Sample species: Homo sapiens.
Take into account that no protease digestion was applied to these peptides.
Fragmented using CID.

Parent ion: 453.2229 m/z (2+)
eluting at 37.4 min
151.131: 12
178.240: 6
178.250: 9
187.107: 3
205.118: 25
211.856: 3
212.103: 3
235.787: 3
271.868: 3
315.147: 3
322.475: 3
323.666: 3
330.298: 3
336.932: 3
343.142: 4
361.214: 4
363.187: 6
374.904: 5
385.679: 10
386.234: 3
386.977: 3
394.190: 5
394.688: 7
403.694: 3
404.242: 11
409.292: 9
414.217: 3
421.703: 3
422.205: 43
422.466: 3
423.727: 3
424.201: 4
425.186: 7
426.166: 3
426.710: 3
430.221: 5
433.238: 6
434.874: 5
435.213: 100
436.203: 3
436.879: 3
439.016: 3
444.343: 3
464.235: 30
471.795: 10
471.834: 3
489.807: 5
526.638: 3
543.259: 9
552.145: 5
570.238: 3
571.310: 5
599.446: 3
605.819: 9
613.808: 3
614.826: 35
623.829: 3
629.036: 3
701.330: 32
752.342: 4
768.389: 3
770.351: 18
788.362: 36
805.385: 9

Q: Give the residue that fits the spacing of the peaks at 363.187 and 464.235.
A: The spacing of 101.048 matches threonine (T), whose residue mass is 101.048.

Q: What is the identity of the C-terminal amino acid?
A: Valine [V].

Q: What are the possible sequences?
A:
  NPMVTGTSV | almost certain

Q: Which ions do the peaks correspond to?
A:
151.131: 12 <?>
178.240: 6 <?>
178.250: 9 <?>
187.107: 3 <y2-H2O>
205.118: 25 <y2>
211.856: 3 <?>
212.103: 3 <b2>
235.787: 3 <?>
271.868: 3 <?>
315.147: 3 <a3>
322.475: 3 <?>
323.666: 3 <?>
330.298: 3 <?>
336.932: 3 <?>
343.142: 4 <b3>
361.214: 4 <?>
363.187: 6 <y4>
374.904: 5 <?>
385.679: 10 <?>
386.234: 3 <?>
386.977: 3 <?>
394.190: 5 <?>
394.688: 7 <?>
403.694: 3 <?>
404.242: 11 <?>
409.292: 9 <?>
414.217: 3 <?>
421.703: 3 <?>
422.205: 43 <?>
422.466: 3 <?>
423.727: 3 <?>
424.201: 4 <b4-H2O>
425.186: 7 <b4-NH3>
426.166: 3 <?>
426.710: 3 <?>
430.221: 5 <?>
433.238: 6 <?>
434.874: 5 <?>
435.213: 100 <?>
436.203: 3 <?>
436.879: 3 <?>
439.016: 3 <?>
444.343: 3 <?>
464.235: 30 <y5>
471.795: 10 <?>
471.834: 3 <?>
489.807: 5 <?>
526.638: 3 <?>
543.259: 9 <b5>
552.145: 5 <?>
570.238: 3 <?>
571.310: 5 <?>
599.446: 3 <?>
605.819: 9 <?>
613.808: 3 <?>
614.826: 35 <?>
623.829: 3 <?>
629.036: 3 <?>
701.330: 32 <b7>
752.342: 4 <?>
768.389: 3 <?>
770.351: 18 <b8-H2O>
788.362: 36 <b8>
805.385: 9 <?>

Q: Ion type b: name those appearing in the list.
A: b2, b3, b5, b7 and b8.